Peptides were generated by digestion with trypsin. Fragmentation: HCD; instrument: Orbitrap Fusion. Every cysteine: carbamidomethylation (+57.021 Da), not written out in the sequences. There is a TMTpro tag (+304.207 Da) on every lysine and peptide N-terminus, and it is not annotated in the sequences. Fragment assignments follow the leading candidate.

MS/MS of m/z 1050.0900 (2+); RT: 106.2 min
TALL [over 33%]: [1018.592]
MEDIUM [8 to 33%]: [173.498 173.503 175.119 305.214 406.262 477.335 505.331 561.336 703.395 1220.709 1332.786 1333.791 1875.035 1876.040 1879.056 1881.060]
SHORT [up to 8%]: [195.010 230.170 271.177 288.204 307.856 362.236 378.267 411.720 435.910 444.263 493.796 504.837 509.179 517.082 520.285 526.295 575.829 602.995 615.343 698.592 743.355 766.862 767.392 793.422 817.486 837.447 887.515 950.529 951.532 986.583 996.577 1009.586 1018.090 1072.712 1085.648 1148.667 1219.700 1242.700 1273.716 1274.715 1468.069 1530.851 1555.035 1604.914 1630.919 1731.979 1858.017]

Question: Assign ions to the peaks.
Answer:
y1 +R 175.119
y2 +L 288.204
y5 +TAT 561.336
y7 +FE 837.447
y8 +L 950.529
y10 +VV 1148.667
y11 +A 1219.700
y12 +L 1332.786
b1 +T 406.262
b2 +V 505.331
b4 +M[+15.9949]D 767.392
y2-NH3 271.177
y14-CH4SO 1530.851
b4-CH4SO 703.395
b6-CH4SO 887.515
b7-CH4SO 986.583
b8-CH4SO 1085.648
a1 378.267
a2 477.335
precursor-CH4SO²⁺ 1018.090
whole tag 305.214
y12 isotope 1333.791

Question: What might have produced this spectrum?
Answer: TVM[+15.9949]DLAVVLFETATLR
ID confidence: high, 99%

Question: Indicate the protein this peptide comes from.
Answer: Endoplasmin (Hsp90b1, Q66HD0), residues 709 to 724.